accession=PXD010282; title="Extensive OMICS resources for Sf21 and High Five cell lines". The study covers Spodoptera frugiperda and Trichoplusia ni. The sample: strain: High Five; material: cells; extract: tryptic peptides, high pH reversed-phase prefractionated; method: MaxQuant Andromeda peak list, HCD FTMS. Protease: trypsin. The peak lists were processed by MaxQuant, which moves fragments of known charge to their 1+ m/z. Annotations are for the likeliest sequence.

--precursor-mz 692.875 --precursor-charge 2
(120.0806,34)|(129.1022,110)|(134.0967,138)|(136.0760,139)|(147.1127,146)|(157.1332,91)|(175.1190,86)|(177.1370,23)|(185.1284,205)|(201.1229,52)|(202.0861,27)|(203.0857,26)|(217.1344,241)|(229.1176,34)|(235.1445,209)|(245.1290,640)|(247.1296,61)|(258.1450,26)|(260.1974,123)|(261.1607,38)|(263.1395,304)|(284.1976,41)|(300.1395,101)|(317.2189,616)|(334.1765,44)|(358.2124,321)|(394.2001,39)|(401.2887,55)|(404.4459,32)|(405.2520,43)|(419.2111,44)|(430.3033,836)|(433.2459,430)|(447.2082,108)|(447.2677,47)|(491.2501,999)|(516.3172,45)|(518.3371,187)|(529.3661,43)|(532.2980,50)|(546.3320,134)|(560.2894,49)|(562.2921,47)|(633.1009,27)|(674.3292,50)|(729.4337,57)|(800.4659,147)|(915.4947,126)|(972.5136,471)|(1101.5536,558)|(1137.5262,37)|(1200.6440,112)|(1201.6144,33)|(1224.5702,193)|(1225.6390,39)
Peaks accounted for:
175.1190,y1 +R
401.2887,y3 +LL
516.3172,y4 +D
729.4337,y6 +NV
800.4659,y7 +A
915.4947,y8 +D
972.5136,y9 +G
1101.5536,y10 +E
185.1284,b2 +LA
284.1976,b3 +V
157.1332,a2
Proposed sequence: LAVEGDANVDLLR
How sure: 0.99
Modified residues: none
Matched intensity: 21%
Cleavages seen: 9 of 12
Source protein: Nuclear pore membrane glycoprotein 210 (LOC113491631, A0A7E5V897)
Position in protein: 362-374
Observed mass: 1383.735 Da
Residues whose order the peaks leave open: L1-A2, N8-V9